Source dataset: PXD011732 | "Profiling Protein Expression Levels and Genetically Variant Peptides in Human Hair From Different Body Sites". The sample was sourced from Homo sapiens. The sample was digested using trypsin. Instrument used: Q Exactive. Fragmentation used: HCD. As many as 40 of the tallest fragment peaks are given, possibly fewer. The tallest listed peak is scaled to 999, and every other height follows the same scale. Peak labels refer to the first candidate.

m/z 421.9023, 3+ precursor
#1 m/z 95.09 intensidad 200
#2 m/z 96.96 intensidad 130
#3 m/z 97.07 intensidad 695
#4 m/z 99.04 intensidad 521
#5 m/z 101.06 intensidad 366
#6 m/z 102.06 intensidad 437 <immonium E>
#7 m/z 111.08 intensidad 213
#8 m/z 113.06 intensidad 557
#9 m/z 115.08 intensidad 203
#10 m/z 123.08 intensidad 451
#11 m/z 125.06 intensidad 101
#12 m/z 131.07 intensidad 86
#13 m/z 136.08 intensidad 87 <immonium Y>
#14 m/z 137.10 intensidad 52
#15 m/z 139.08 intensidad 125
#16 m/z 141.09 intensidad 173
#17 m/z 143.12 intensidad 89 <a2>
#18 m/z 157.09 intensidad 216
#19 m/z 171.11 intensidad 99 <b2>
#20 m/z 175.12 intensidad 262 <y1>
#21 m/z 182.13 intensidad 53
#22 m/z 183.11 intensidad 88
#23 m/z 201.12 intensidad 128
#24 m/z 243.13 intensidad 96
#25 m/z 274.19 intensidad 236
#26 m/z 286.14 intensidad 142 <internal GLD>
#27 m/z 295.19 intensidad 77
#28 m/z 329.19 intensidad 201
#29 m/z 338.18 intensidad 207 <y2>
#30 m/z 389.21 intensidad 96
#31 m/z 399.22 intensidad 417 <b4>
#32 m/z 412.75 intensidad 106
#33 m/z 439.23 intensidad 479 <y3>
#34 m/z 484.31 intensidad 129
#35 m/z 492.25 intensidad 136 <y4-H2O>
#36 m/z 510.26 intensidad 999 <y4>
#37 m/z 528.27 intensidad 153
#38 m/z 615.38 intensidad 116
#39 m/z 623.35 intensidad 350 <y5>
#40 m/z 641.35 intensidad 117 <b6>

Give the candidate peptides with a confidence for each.
1. LGLDIEIATYR [very strong, 99%]

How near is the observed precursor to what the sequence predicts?
The theoretical value, m/z 421.9030, yields a relative error of -1.6 ppm.

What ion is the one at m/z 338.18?
mz=338.18; ion=y2; description=the last 2 residues (YR), charge 1+

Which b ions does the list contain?
b2, b4 and b6.

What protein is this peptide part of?
Keratin, type II cuticular Hb2 (KRT82, Q9NSB4), residues 411 to 421; the same sequence is also encoded elsewhere (other genes: 5).